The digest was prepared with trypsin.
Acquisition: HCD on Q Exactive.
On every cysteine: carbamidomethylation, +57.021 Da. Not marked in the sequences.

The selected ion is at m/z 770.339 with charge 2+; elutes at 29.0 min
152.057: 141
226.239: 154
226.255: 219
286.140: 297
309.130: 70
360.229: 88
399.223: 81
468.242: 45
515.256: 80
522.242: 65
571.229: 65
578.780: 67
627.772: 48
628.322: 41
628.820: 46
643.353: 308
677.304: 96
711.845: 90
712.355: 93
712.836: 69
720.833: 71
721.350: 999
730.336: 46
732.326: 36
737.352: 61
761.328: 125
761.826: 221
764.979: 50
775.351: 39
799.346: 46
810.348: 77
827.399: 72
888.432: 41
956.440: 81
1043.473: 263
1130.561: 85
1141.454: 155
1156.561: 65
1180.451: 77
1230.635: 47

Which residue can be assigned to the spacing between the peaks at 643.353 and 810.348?
The match is serine (S) with phosphorylation: gap 166.995, residue mass 166.998.

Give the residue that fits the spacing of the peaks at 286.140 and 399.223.
The match is leucine or isoleucine (L/I): gap 113.083, residue mass 113.084.

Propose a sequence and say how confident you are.
1. ADVLSEDS[+79.9663]PGEGRK, high, 99%

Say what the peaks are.
b3 = 286.140, b4 = 399.223, b5-H2O = 468.242, y10-H3PO4++ = 522.242, y10++ = 571.229, y11-H3PO4++ = 578.780, y11++ = 627.772, y12-H3PO4++ = 628.322, y12-H3PO4++ isotope = 628.820, y6 = 643.353, y12++ = 677.304, prec-H3PO4++ = 721.350, prec-H2O++ = 761.328, prec-NH3++ = 761.826, b8-H3PO4 = 799.346, y7 = 810.348, y8-H3PO4 = 827.399, y9-H3PO4 = 956.440, y10-H3PO4 = 1043.473, y10 = 1141.454, y11-H3PO4 = 1156.561, b11 = 1180.451

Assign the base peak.
The peak at m/z 721.350 is assigned to prec-H3PO4++, which represents the whole peptide after loss of phosphoric acid.